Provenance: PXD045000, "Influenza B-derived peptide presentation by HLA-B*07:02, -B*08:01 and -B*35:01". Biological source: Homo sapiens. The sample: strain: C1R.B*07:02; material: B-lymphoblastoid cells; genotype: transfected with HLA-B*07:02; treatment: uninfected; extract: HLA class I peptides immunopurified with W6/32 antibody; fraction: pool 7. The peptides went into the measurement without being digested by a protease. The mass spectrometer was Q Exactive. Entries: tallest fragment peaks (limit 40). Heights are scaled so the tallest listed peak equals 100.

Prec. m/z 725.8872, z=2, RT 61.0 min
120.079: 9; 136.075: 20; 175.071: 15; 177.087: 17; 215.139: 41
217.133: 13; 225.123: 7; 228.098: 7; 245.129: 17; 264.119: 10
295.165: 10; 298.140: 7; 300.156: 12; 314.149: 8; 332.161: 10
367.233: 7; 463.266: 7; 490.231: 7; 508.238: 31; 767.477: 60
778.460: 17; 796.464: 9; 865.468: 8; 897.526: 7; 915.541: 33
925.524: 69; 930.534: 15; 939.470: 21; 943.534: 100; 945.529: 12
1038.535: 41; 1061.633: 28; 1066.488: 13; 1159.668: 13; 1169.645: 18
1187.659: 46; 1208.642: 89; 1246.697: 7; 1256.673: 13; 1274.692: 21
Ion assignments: 177.087: y2, 264.119: y3, 508.238: y5, 939.470: y8, 1038.535: y9, 1208.642: y11, 300.156: b3, 796.464: b7, 943.534: b8, 1187.659: b10, 1274.692: b11, 490.231: y5-H2O, 225.123: b2-H2O, 778.460: b7-H2O, 925.524: b8-H2O, 463.266: b8-H2O 2+, 1169.645: b10-H2O, 1256.673: b11-H2O, 215.139: a2, 915.541: a8, 1159.668: a10, 1246.697: a11, 175.071: internal-SS, 217.133: internal-FP-CO, 245.129: internal-FP, 314.149: internal-PFS-H2O, 332.161: internal-PFS, 120.079: imm. F
Leading candidate: EIGIVRQFPFSSA - 0.99
Modifications: none
Matched intensity: 78%
Backbone bonds with an ion: 8 of 12
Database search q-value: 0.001
Protein: Polyamine-transporting ATPase 13A3 (ATP13A3, Q9H7F0)
Neutral mass: 1449.760 Da